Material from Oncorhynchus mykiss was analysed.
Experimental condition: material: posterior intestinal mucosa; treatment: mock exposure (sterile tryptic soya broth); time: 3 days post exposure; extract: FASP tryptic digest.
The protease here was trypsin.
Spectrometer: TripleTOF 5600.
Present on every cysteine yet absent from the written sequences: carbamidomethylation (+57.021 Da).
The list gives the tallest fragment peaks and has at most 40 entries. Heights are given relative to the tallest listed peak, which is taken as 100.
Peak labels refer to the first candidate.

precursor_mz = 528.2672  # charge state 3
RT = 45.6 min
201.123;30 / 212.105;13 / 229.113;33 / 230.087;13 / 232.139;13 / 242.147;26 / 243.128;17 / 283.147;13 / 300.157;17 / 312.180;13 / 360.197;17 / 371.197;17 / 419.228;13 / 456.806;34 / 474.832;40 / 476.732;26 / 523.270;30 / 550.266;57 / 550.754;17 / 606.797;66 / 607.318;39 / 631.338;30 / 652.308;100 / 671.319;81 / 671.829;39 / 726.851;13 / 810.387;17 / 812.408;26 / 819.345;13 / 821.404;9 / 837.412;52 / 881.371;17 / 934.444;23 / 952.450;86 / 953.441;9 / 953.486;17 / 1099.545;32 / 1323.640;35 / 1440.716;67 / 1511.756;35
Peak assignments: y2 +GR 232.139; y3 +Q 360.197; y4 +Y 523.270; y5 +E 652.308; y7 +GK 837.412; y8 +D 952.450; y8++ 476.732; y9++ +F 550.266; y10++ +L 606.797; y11++ +E 671.319; y12 +V 1440.716; y13 +A 1511.756; b3 +AAV 242.147; b4 +E 371.197; b6 +LF 631.338; y8-H2O 934.444; y11-H2O 1323.640; internal AVE 300.157
Top candidate: AAVELFDGKEYQGR (prob. 0.99)
Modified residues: none | Molecular formula: C70H107N19O23 | Monoisotopic mass: 1581.7787 Da | Explained intensity: 63% | Backbone bonds with an ion: 11 of 13 | Neutral mass: 1581.780 Da